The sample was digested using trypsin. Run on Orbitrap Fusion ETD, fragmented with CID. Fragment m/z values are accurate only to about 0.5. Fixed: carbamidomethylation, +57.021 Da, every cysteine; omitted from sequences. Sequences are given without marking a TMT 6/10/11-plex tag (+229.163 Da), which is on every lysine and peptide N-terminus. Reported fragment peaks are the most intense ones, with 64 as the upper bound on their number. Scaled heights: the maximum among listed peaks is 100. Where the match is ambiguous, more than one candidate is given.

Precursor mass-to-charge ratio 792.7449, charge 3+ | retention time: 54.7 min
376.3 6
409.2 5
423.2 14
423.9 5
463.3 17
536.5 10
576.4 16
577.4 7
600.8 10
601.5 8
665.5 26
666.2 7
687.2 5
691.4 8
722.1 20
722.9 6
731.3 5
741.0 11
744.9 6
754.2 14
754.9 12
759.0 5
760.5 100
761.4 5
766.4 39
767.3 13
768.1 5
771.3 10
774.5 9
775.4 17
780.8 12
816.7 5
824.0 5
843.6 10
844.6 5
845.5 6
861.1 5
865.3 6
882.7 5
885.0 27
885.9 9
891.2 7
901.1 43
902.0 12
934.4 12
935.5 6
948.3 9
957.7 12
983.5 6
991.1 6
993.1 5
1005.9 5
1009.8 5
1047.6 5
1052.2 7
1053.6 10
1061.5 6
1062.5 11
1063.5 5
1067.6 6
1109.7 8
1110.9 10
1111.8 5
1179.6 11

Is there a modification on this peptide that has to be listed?
Yes. Mods: phosphorylation on Y9.

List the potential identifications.
EKEPEEELY(ph)DLSK
Chance of being right: 99%

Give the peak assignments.
376.3 (y1), 423.2 (b3^2), 463.3 (y2), 536.5 (b5^2), 576.4 (y3), 577.4 (y3+i), 600.8 (b6^2), 665.5 (b7^2), 691.4 (y4), 722.1 (b8^2), 766.4 (y10^2), 843.6 (b9^2), 845.5 (b3), 901.1 (b10^2), 934.4 (y5), 935.5 (y5+i), 957.7 (b11^2), 1047.6 (y6), 1053.6 (b5-H2O)

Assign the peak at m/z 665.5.
You are looking at b7^2 at m/z 665.5, which corresponds to the first 7 residues (EKEPEEE), charge 2+.

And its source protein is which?
Fermitin family homolog 3 (FERMT3, Q86UX7), residues 154 to 166.

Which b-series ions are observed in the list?
b3, b5, b6, b7, b8, b9, b10 and b11.

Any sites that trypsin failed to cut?
The count is 1, after K2.